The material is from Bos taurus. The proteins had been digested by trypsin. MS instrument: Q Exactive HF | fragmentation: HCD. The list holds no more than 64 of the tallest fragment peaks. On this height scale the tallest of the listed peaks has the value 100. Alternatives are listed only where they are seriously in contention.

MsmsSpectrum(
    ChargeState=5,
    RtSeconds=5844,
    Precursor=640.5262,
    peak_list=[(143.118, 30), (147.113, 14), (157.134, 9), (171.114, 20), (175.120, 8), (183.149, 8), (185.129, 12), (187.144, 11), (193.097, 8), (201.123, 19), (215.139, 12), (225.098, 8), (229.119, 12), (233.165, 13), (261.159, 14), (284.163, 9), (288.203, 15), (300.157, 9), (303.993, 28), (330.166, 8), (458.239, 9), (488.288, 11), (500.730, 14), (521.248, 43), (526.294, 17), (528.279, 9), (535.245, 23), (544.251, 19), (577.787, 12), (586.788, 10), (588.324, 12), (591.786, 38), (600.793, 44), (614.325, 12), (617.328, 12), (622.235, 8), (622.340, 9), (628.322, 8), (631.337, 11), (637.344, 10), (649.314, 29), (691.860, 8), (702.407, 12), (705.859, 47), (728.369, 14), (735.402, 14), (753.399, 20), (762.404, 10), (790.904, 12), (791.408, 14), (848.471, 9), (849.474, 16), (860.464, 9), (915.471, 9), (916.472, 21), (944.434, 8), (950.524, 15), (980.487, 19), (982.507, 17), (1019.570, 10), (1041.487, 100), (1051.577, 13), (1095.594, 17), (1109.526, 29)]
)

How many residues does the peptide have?
It has 29 residues.

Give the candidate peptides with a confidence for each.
{"SHQDNHPLASLPLLGYSLTIPSESEDIHK": "99%"}

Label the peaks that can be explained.
internal LG-CO at 143.12, y1 at 147.11, internal LA-CO at 157.13, internal LG at 171.11, internal LA at 185.13, internal LT-CO at 187.14, internal SL at 201.12, internal LT at 215.14, b2 at 225.10, internal DI at 229.12, b9++ at 500.73, y9++ at 521.25, b10-H2O++ at 535.25, b10++ at 544.25, y10++ at 577.79, b11-H2O++ at 591.79, b11++ at 600.79, y11++ at 628.32, b12++ at 649.31, b13++ at 705.86, y6 at 728.37, b14-H2O++ at 753.40, b14++ at 762.40, b15++ at 790.90, b15++ M+1 at 791.41, y8 at 944.43, y9 at 1041.49